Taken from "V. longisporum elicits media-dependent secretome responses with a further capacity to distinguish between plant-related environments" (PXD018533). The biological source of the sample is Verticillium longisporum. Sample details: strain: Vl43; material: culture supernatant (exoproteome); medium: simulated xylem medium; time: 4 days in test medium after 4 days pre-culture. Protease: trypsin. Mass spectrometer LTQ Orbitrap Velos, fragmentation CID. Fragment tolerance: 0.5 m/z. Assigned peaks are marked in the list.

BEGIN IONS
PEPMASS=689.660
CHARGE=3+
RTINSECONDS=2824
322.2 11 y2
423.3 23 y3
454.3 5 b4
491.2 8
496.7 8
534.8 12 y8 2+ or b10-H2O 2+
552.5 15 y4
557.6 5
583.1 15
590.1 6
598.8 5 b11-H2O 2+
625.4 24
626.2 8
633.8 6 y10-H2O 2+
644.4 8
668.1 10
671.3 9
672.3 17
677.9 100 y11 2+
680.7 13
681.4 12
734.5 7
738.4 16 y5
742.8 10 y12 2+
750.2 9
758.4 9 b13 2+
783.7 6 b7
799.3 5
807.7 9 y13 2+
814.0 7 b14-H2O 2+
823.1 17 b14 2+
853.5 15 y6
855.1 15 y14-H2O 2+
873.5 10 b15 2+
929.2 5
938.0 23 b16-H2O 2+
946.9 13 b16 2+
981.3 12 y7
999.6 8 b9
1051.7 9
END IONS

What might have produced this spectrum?
QIVIEEASESQDWETFR - 99%

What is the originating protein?
Cofilin (BN1708_014643, A0A0G4LX84), residues 486 to 502; the same sequence is also encoded elsewhere (other genes: 2).